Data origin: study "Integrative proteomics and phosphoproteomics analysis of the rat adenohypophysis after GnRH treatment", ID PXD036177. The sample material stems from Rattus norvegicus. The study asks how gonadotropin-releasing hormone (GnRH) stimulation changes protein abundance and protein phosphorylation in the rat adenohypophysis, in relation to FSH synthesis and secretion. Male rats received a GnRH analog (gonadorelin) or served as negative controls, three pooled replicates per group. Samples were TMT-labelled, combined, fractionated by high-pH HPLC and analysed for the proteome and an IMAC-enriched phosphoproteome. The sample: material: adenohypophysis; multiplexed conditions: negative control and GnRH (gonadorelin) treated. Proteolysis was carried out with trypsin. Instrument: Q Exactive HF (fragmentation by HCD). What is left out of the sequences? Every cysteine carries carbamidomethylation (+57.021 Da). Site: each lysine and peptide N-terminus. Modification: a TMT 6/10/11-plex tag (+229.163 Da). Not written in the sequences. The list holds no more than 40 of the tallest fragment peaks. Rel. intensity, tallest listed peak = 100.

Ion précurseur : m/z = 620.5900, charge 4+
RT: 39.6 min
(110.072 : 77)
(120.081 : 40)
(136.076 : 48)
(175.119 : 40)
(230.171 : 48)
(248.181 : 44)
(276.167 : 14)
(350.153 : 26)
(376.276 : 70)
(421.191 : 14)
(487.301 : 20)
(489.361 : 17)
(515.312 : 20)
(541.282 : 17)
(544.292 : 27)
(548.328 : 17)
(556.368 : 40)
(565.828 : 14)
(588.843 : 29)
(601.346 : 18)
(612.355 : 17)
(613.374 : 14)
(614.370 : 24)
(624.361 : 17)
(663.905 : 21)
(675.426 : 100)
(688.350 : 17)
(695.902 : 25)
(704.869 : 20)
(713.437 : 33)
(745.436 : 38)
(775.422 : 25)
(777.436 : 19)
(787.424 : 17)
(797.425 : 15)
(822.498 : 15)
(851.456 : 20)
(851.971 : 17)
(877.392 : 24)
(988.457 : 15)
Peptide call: EANM[+15.9949]EGIVTIM[+15.9949]GLKPETR
Probability: 90%
Modified residues: oxidation on M4 and oxidation on M11; Calculated monoisotopic mass: 2478.3228 Da; Precursor mass error: +3.3 ppm; Matched intensity: 28%; Protein's organism: Rattus norvegicus; Observed mass: 2478.331 Da
Fragment annotation:
| m/z | ion |
|---|---|
| 175.12 | y1+ |
| 230.17 | whole tag |
| 276.17 | y2+ |
| 515.31 | y7++ |
| 544.29 | b3+ |
| 588.84 | y8++ |
| 663.91 | y10-CH4SO++ |
| 695.90 | y10++ |
| 713.44 | y11-CH4SO++ |
| 745.44 | y11++ |
| 877.39 | b6+ |